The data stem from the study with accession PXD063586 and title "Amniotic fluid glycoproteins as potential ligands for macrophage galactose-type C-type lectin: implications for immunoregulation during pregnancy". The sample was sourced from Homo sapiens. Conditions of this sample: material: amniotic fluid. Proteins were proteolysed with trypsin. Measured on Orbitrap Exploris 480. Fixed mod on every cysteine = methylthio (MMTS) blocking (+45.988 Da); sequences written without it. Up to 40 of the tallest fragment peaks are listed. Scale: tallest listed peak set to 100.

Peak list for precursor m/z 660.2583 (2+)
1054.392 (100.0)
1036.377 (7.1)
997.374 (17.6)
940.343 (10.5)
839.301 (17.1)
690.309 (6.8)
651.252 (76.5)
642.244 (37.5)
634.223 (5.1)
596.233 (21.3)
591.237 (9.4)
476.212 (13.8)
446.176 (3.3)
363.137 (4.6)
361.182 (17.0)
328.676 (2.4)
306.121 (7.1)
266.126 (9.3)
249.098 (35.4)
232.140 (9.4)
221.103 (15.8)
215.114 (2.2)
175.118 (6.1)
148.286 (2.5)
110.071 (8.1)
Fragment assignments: 175.12 is y1+, 232.14 is y2+, 361.18 is y3+, 476.21 is y4+, 591.24 is y5+, 690.31 is y6+, 839.30 is y7+, 940.34 is y8+, 997.37 is y9+, 1054.39 is y10+, 596.23 is y11++, 266.13 is b2+, 215.11 is y2-NH3+, 1036.38 is y10-H2O+, 249.10 is b2-NH3+, 306.12 is b3-NH3+, 363.14 is b4-NH3+, 651.25 is p-H2O++, 110.07 is imm. H
Proposed peptide: QHGGTCVDDEGR
Assignment confidence: very high
Runners-up: none
Modified residues: only the fixed ones
Bonds covered: 11 of 11
From protein: Protein delta homolog 1 (DLK1, P80370)
Taxon: Homo sapiens
Peptide ends: one end was not made by the enzyme
Order taken from the database: none